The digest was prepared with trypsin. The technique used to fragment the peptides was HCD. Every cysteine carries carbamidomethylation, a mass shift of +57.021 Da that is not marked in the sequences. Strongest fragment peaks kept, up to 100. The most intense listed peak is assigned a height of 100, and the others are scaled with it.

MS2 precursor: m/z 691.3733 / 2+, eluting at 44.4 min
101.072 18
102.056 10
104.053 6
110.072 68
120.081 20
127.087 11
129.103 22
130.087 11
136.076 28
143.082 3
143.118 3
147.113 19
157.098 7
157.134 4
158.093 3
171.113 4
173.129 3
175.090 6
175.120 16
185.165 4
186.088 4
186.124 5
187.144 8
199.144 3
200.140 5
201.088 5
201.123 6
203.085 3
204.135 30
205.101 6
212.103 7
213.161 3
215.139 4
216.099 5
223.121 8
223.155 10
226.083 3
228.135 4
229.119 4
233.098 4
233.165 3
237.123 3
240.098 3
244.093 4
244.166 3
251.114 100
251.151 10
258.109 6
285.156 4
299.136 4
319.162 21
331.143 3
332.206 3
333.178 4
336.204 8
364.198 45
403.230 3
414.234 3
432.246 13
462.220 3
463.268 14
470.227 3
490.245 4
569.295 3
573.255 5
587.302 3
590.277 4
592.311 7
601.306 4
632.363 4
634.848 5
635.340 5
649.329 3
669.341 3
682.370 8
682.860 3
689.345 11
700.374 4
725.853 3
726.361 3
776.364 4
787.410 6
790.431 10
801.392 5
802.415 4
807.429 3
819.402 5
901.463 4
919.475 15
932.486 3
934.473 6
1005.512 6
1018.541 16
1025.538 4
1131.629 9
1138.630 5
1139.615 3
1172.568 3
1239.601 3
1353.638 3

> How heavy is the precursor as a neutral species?
A neutral mass of 1380.732 Da follows from (m/z − 1.00728) × 2.

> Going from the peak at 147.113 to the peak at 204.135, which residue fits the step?
Gap of 57.022 observed, consistent with residue mass 57.021 for glycine (G).

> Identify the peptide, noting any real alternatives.
(+42.01)-AHLVEGTSIIDGK
Match probability: 0.99

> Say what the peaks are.
- 147.113: y(1)
- 204.135: y(2)
- 319.162: y(3)
- 432.246: y(4)
- 632.363: y(6)
- 790.431: y(8)
- 919.475: y(9)
- 1018.541: y(10)
- 1131.629: y(11)
- 634.848: y(12)++
- 251.114: b(2)
- 364.198: b(3)
- 463.268: b(4)
- 592.311: b(5)
- 649.329: b(6)
- 129.103: y(1)-H2O
- 130.087: y(1)-NH3
- 186.124: y(2)-H2O
- 414.234: y(4)-H2O
- 901.463: y(9)-H2O
- 819.402: b(8)-H2O
- 932.486: b(9)-H2O
- 223.121: a(2)
- 336.204: a(3)
- 682.370: precursor-H2O++
- 682.860: precursor-NH3++
- 173.129: int. SI-CO
- 185.165: int. LV-CO
- 201.123: int. SI
- 213.161: int. LV
- 223.155: int. HL-CO
- 229.119: int. VE
- 251.151: int. HL
- 102.056: E immonium
- 110.072: H immonium

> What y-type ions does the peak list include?
y1, y2, y3, y4, y6, y8, y9, y10, y11 and y12.

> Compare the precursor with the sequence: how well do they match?
The theoretical value, m/z 691.3697, yields a relative error of +5.2 ppm.

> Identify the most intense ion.
What appears at m/z 251.114 is b(2), namely the first 2 residues (AH), charge 1+.